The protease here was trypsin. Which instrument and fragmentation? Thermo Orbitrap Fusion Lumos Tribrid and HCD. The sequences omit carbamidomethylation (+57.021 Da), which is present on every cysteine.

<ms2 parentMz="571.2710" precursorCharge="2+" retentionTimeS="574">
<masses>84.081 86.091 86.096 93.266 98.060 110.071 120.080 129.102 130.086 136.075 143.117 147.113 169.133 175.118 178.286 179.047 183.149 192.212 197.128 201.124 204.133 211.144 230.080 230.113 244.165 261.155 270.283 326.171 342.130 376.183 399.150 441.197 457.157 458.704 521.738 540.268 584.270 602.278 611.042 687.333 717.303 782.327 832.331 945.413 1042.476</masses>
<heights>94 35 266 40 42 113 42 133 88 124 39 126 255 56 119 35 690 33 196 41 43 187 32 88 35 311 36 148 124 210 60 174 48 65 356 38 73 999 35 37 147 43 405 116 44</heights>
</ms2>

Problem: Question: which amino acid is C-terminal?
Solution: Lysine, i.e. K.

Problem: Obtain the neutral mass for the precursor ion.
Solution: Applying (m/z − 1.00728) × 2 yields 1140.527 Da.

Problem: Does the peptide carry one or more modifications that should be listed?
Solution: Modifications to report: none.

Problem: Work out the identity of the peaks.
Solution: [(147.113, "y1+"), (204.133, "y2+"), (261.155, "y3+"), (376.183, "y4+"), (602.278, "y6+"), (717.303, "y7+"), (832.331, "y8+"), (945.413, "y9+"), (1042.476, "y10+"), (521.738, "y10++"), (197.128, "b2+"), (540.268, "b5+"), (129.102, "y1-H2O+"), (130.086, "y1-NH3+"), (584.270, "y6-H2O+"), (169.133, "a2+"), (183.149, "int PI-CO"), (211.144, "int PI"), (326.171, "int PID"), (342.130, "int DPE"), (399.150, "int PEDG"), (441.197, "int PIDD"), (457.157, "int DDPE"), (84.081, "K-NH3 immonium"), (86.096, "L/I immonium")]

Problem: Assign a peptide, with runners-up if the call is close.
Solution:
1) VPIDDPEDGGK (almost certain, 99%)

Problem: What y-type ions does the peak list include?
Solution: y1, y2, y3, y4, y6, y7, y8, y9 and y10.

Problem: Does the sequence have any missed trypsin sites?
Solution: No site was missed.